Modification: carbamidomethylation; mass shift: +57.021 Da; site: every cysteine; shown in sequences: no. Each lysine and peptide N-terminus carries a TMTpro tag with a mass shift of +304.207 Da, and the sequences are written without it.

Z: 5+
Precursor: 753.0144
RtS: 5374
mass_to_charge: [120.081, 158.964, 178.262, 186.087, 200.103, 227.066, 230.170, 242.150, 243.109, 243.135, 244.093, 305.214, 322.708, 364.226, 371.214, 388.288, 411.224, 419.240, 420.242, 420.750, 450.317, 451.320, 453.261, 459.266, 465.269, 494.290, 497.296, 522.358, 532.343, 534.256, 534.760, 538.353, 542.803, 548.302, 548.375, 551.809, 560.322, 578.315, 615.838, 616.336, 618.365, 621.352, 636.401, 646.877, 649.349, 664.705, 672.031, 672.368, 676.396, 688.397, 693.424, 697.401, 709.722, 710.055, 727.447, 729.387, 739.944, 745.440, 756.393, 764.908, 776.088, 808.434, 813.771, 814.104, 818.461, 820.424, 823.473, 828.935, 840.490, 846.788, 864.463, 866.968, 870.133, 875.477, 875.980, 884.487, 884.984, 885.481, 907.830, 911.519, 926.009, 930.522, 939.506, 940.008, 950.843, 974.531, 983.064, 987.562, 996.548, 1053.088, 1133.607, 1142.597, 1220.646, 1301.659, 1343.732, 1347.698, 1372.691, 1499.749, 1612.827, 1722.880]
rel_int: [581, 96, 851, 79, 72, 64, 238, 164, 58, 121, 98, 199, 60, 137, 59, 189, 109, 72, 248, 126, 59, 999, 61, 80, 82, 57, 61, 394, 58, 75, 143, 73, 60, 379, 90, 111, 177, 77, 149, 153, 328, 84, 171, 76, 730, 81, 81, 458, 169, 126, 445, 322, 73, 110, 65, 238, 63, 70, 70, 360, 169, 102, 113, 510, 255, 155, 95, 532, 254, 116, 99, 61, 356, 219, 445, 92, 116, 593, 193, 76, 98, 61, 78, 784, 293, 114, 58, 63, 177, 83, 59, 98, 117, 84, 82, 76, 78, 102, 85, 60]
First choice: DQTPGKGTLEDQIIQANPALEAFGNAK with a sodium ion in place of a proton (+21.982 Da); the site is not settled
Confidence in the match: 0.90
Other possibilities: none found
Protein match: Myosin-7 (Myh7, Q91Z83)
Residues: 208-234
Precursor neutral mass: 3760.036 Da
Assigned peaks: 120.081 -> imm. F; 186.087 -> int(AN); 200.103 -> int(QA); 242.150 -> int(QI); 243.109 -> int(GNA); 243.135 -> int(LE); 244.093 -> int(DQ); 305.214 -> cleaved tag; 420.242 -> b1; 420.750 -> y5 2+; 451.320 -> y1; 522.358 -> y2; 548.302 -> b2; 618.365 -> b6 2+; 621.352 -> a3; 636.401 -> y3; 646.877 -> b7 2+; 649.349 -> b3; 672.368 -> y10 2+; 676.396 -> y4-NH3; 688.397 -> b8-H2O 2+; 693.424 -> y4; 697.401 -> b8 2+; 729.387 -> y11 2+; 756.393 -> y12-NH3 2+; 764.908 -> y12 2+; 818.461 -> b10 2+; 820.424 -> y13-NH3 2+; 823.473 -> y5-NH3; 828.935 -> y13 2+; 840.490 -> y5; 866.968 -> b11-H2O 2+; 875.980 -> b11 2+; 885.481 -> y14 2+; 911.519 -> y6; 940.008 -> b12 2+; 996.548 -> b13 2+; 1053.088 -> b14 2+; 1343.732 -> y10

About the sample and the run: The origin of the sample is Mus musculus. Recorded for this sample: material: heart. Peptides were generated by digestion with trypsin. MS instrument: Orbitrap Fusion Lumos | fragmentation: HCD.